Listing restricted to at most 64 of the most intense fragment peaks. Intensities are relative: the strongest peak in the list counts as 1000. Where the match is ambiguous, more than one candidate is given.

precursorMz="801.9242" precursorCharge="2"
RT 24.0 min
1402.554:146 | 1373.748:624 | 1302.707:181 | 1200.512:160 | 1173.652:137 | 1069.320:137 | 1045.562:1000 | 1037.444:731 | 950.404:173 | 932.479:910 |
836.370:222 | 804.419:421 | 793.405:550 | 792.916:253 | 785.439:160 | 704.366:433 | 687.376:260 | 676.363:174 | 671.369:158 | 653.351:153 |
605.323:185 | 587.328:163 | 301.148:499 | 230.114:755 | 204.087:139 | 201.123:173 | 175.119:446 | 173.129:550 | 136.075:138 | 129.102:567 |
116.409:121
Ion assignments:
175.12,y1+
230.11,b2+
301.15,b3+
587.33,y10++
605.32,y5+
653.35,b6-H2O+
671.37,b6+
676.36,y6+
687.38,y12++
792.92,prec-H2O++
793.41,prec-NH3++
804.42,y7+
932.48,y8+
1045.56,y9+
1173.65,y10+
1302.71,y11+
1373.75,y12+
Putative peptide: TQAEKLQQASEITR
Posterior probability: 50%
Alternative assignments: TQAEKLQQASELTR (prob. 50%)
Measured neutral mass: 1601.834 Da

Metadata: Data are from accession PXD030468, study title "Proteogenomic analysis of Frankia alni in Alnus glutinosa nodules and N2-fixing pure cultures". The sample: organism: Frankia alni; strain: ACN14a. The proteins underwent trypsin digestion. Data were collected on Q Exactive HF.